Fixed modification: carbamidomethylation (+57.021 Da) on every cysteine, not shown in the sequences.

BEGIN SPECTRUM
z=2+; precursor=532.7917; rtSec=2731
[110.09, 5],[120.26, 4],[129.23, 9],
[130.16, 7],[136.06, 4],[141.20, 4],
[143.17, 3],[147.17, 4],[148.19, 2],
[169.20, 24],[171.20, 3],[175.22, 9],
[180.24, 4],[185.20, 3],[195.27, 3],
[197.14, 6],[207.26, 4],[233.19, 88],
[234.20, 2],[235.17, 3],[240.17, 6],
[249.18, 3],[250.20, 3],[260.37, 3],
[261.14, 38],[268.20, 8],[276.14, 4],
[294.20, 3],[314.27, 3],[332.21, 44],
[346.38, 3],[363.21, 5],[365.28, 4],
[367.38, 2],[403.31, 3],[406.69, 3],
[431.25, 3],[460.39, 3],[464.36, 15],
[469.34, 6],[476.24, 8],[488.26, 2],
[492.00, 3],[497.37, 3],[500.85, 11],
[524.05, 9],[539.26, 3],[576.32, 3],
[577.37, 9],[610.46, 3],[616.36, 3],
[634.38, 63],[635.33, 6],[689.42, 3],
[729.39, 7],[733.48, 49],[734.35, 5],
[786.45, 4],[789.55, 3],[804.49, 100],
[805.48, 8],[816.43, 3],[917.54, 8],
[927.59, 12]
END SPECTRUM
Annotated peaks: 175.22 is y1, 276.14 is y2, 363.21 is y3, 476.24 is y4, 577.37 is y5, 634.38 is y6, 733.48 is y7, 804.49 is y8, 917.54 is y9, 261.14 is b2, 332.21 is b3, 431.25 is b4, 488.26 is b5, 789.55 is b8, 616.36 is y6-H2O, 786.45 is y8-H2O, 314.27 is b3-H2O, 233.19 is a2, 403.31 is a4, 524.05 is parent-H2O++, 635.33 is y6 isotope, 734.35 is y7 isotope, 805.48 is y8 isotope
Rank 1: M[Oxidation]IAVGTLSTR
Confidence in the match: almost certain
Molecular formula: C44H81N13O15S | Theoretical neutral mass: 1063.5696 Da | Precursor error: -0.7 ppm | Cleavages seen: 9 of 9 | Source protein: Uncharacterized protein (SPN3US_0025, G5DEB8) | Location: 1-10 | Protein's organism: Salmonella phage | Measured neutral mass: 1063.569 Da | Residues the ladder does not order: none

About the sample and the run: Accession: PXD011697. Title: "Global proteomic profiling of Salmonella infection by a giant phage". Species: Salmonella phage SPN3US. Experimental condition: material: cells; medium: M9CA medium with glucose. Proteolytic enzyme: trypsin. Acquisition instrument: Orbitrap Fusion Lumos. Fragment m/z values are accurate only to about 0.5.